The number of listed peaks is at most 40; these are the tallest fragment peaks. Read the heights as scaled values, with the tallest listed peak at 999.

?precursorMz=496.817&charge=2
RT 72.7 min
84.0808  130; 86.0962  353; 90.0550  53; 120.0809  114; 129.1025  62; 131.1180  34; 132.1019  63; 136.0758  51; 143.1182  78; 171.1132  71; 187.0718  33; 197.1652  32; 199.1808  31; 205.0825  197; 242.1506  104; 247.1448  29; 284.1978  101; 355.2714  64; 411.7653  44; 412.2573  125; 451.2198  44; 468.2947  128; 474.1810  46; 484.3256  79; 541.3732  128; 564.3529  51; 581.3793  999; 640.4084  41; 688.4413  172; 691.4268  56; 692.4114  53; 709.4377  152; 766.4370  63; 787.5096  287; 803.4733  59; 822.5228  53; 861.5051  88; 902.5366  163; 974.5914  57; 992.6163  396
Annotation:
ion	m/z
immonium L/I	86.0962
y1+	132.1019
a2+	143.1182
b2+	171.1132
int. LQ	242.1506
b3+	284.1978
y7++	411.7653
b4+	412.2573
y4+	484.3256
y5-NH3+	564.3529
y5+	581.3793
y6-NH3+	692.4114
y6+	709.4377
y7+	822.5228
Peptide: GLLQPPVRI (confident, 99%)
Mods: none
Elemental formula: C46H81N13O11
Calculated monoisotopic mass: 991.6179 Da
Bonds covered: 5 of 8
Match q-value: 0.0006
From protein: Cell division cycle and apoptosis regulator protein 1 (CCAR1, Q8IX12)
Residues: 277-285
Taxon: Homo sapiens
Order not fixed by the main ion series: G1-L2, P6-R8
Apparently also in the isolation window: KIISVFVDA [z=2] - y1+ 90.0550, y2+ 205.0825, b3+ 355.2714, y4+ 451.2198, b5+ 541.3732, b6+ 688.4413, b7+ 787.5096, b8+ 902.5366

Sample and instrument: Biological source: Homo sapiens. Sample details: run type: fraction series; strain: SK-N-MC expressing HLA-A*02:01; material: cells; health: Ewing sarcoma; treatment: untreated; extract: HLA class I peptides (bb7.2 immunoprecipitation); fraction: 6. The peptides under study were measured in the absence of a protease digestion step. Instrument used: Orbitrap Fusion.